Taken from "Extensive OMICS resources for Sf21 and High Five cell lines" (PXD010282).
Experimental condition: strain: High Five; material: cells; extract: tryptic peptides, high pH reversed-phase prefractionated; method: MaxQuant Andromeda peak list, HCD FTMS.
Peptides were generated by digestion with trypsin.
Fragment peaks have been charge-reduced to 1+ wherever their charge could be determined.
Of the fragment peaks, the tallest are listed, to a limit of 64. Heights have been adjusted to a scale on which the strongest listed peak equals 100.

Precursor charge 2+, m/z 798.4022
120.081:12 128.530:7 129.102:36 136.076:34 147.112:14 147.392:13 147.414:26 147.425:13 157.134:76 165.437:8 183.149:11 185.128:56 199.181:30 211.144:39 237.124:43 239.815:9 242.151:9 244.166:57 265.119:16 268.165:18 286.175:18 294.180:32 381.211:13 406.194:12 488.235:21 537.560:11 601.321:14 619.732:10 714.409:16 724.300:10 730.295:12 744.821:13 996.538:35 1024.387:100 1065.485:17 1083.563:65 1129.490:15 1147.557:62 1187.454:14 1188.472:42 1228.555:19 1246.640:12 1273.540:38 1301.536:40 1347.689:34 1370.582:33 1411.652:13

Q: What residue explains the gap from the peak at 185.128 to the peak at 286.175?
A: The separation is 101.047, consistent with threonine (T) at residue mass 101.048.

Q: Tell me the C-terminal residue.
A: It is lysine (K).

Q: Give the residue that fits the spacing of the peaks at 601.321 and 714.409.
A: Difference 113.088, in line with leucine or isoleucine (L/I) (residue mass 113.084).

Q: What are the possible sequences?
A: AITYSAM[Oxidation]QIIDEPK
Match confidence: near certain, 99%

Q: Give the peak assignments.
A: 129.102 is y1-H2O; 136.076 is imm. Y; 147.112 is y1; 157.134 is a2; 185.128 is b2; 244.166 is y2; 268.165 is b3-H2O; 286.175 is b3; 488.235 is y4; 601.321 is y5; 714.409 is y6; 996.538 is y9-CH4SO; 1083.563 is y10-CH4SO; 1147.557 is y10; 1411.652 is y12

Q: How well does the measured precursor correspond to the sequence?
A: -0.9 ppm, based on a calculated m/z of 798.4029.

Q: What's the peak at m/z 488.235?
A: m/z 488.235 represents y4, namely the last 4 residues (DEPK), charge 1+.

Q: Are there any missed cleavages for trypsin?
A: There are none.

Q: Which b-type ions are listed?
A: b2 and b3.